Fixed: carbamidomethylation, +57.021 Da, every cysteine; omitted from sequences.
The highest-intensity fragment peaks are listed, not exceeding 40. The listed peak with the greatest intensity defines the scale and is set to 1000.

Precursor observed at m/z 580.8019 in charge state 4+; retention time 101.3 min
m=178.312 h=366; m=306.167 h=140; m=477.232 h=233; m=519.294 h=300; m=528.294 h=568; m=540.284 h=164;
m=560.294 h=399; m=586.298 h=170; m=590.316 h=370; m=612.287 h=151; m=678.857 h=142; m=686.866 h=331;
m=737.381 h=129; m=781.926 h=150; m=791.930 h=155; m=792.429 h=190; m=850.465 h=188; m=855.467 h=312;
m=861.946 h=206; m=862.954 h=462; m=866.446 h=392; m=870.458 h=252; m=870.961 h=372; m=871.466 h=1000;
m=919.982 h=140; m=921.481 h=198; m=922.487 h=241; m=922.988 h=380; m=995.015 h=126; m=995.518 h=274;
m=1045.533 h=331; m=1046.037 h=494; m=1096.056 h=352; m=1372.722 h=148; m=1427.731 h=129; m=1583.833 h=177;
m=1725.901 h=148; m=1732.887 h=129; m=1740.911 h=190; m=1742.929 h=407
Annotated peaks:
  1372.722 y12
  686.866 y12^2+
  612.287 z5
  586.298 z10^2+
  678.857 z12^2+
  866.446 z15^2+
  922.988 z16^2+
  995.015 z18^2+
  477.232 c5
  590.316 c6
  737.381 c7
  850.465 c8
  781.926 c15^2+
  855.467 c16^2+
  919.982 c17^2+
  1045.533 c19^2+
  1096.056 c20^2+
  922.487 y16-NH3^2+
  1732.887 z15+H
  995.518 z18^2+ 13C
  1046.037 c19^2+ 13C
Match: VDTSGIFLDKGEGLIFEHNTK
How sure: near certain, 99%
Modified residues: none; Formula: C104H162N26O34; Explained intensity: 47%; Source protein: Amino acid transporter heavy chain SLC3A1 (SLC3A1, Q07837); Location: 633-653; Organism: Homo sapiens; Order not shown by the fragments: V1-T3, S4-G5, K10-G11, E12-I15, H18-N19

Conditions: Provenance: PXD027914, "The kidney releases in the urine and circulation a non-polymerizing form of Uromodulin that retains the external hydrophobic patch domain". Sample species: Homo sapiens. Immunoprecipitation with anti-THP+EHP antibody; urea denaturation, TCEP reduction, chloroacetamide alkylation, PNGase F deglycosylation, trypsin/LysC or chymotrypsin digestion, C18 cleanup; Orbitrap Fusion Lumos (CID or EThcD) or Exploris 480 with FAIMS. The peptides result from digestion with trypsin. The spectra were recorded with EThcD fragmentation.